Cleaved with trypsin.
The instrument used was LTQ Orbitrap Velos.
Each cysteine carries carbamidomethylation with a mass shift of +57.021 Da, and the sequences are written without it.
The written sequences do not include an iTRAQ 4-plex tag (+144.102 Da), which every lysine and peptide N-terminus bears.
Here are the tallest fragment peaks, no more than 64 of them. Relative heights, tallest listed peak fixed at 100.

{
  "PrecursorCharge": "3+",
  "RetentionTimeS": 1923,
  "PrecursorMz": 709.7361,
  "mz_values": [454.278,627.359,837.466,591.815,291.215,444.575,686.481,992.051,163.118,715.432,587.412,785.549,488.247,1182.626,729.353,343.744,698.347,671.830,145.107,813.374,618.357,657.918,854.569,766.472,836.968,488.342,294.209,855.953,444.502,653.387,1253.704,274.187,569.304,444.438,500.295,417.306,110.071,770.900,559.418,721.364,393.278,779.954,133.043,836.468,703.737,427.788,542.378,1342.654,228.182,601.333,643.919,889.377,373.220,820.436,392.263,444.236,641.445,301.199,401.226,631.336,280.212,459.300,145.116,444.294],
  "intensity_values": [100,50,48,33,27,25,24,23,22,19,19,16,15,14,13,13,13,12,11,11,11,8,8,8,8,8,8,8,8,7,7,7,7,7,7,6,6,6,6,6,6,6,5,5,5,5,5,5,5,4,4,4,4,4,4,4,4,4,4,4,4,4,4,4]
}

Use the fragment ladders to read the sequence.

The precursor is at m/z 709.7361, its charge is 3+, and its neutral mass is 2126.186 Da.

We read the y series from the C-terminus, starting from water plus a proton (19.018):
y1 291.215: +272.197 = K(+144.10)
y2 454.278: +163.063 = Y
y3 569.304: +115.026 = D
y4 698.347: +129.043 = E
y5 813.374: +115.027 = D
y7 1182.626: +369.252 = maybe K(+144.10) + P; order not shown
y8 1342.654: +160.028 = C(+57.02)
Subtracting the last y ion from MH+: 784.54 = a stretch that the mass alone does not identify

b series, N-terminal end first, starting from the mass of a proton (1.007):
b1 417.306: +416.299 = K(+144.10) with the terminal +144.10
b2 488.342: +71.036 = A
b3 587.412: +99.070 = V
b4 686.481: +99.069 = V
b5 785.549: +99.068 = V

So far the sequence reads KAVVVC<369.252>DEDYK, with masses in place of the unread parts.

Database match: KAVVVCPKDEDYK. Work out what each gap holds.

369.252 = PK[iTRAQ4plex] (calculated 369.250)
The peptide's calculated mass is 2126.189 Da.

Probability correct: 99%
Fragment assignments:
m/z 291.215: y1+
m/z 454.278: y2+
m/z 569.304: y3+
m/z 698.347: y4+
m/z 813.374: y5+
m/z 1182.626: y7+
m/z 591.815: y7++
m/z 1342.654: y8+
m/z 671.830: y8++
m/z 721.364: y9++
m/z 770.900: y10++
m/z 820.436: y11++
m/z 855.953: y12++
m/z 417.306: b1+
m/z 488.342: b2+
m/z 587.412: b3+
m/z 294.209: b3++
m/z 686.481: b4+
m/z 343.744: b4++
m/z 785.549: b5+
m/z 393.278: b5++
m/z 657.918: b8++
m/z 715.432: b9++
m/z 779.954: b10++
m/z 837.466: b11++
m/z 274.187: y1-NH3+
m/z 559.418: a3+
m/z 703.737: p-H2O+++
m/z 729.353: int. PKDED
m/z 133.043: imm(C(cam))
m/z 145.107: tag ion